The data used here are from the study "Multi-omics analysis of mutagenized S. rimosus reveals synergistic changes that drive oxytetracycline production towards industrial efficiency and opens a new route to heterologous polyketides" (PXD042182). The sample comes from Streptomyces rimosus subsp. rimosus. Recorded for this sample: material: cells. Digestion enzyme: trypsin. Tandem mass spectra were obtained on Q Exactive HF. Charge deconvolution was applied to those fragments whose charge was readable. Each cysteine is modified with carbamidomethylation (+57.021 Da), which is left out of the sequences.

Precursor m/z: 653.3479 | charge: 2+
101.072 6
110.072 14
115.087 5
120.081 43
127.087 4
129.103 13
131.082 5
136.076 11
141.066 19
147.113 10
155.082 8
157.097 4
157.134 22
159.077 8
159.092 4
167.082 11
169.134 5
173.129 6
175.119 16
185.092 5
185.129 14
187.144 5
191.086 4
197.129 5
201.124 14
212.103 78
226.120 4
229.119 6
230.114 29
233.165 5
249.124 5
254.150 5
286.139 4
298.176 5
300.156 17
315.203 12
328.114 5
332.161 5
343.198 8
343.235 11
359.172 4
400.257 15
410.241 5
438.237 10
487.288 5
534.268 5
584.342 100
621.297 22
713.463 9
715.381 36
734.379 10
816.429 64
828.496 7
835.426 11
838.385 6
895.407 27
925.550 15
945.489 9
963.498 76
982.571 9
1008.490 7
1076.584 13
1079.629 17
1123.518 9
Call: GTALFTMPSGPVK - 99%
Modifications: none
Theoretical neutral mass: 1304.6799 Da
Intensity explained: 69%
Cleavages seen: 10 of 12
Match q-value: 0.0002
From protein: Sulfide dehydrogenase (Flavocytochrome c) flavoprotein chain (fccB, A0ABY3Z4M0)
Protein positions: 151-163
Organism: Streptomyces rimosus
Order taken from the database: G1-T2, P11-V12
Fragment matches: {"120.081": "imm F", "127.087": "GP-CO internal", "129.103": "y1-H2O", "131.082": "a2", "141.066": "b2-H2O", "147.113": "y1", "155.082": "GP internal", "157.097": "PS-CO internal", "157.134": "AL-CO internal", "159.077": "b2", "167.082": "PS-H2O internal", "169.134": "PV-CO internal", "185.092": "PS internal", "185.129": "AL internal", "197.129": "PV internal", "212.103": "b3-H2O", "230.114": "b3", "249.124": "FT internal", "254.150": "GPV internal", "315.203": "a4", "343.198": "b4", "343.235": "y3", "400.257": "y4", "438.237": "PSGPV internal", "487.288": "y5", "584.342": "y6", "715.381": "y7", "816.429": "y8", "945.489": "y9-H2O", "963.498": "y9", "1076.584": "y10"}